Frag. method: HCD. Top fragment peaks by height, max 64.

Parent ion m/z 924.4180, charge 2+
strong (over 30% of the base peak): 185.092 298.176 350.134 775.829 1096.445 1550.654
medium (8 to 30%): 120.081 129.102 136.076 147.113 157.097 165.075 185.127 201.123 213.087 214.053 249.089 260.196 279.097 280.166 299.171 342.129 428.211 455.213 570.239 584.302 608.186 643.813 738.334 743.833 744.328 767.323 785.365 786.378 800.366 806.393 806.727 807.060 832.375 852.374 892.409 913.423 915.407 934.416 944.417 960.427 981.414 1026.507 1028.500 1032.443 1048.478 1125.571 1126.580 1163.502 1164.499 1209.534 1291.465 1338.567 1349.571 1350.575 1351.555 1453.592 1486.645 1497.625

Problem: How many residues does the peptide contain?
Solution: Peptide length = 16 residues.

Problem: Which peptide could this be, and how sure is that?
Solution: SPLPDEIDENSM[Oxidation]EDIK
Reliability: firm

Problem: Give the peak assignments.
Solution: 129.10 y1-H2O | 147.11 y1 | 157.10 a2 | 185.09 b2 | 213.09 internal PD | 260.20 y2 | 280.17 b3-H2O | 298.18 b3 | 342.13 internal PDE | 455.21 internal LPDE | 570.24 internal PDEID | 738.33 y6 | 743.83 y13-CH4SO(2+) | 744.33 y13-CH4SO(2+) isotope | 767.32 y13-NH3(2+) | 775.83 y13(2+) | 832.38 y14(2+) | 852.37 y7 | 892.41 precursor-CH4SO(2+) | 915.41 precursor-H2O(2+) | 981.41 y8 | 1032.44 y9-CH4SO | 1096.45 y9 | 1209.53 y10 | 1338.57 y11 | 1453.59 y12 | 1486.65 y13-CH4SO | 1550.65 y13

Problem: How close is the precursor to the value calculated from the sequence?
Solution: The m/z should be 924.4144 in theory, so the error is +3.9 ppm.

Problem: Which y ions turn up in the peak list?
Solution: y1, y2, y6, y7, y8, y9, y10, y11, y12, y13 and y14.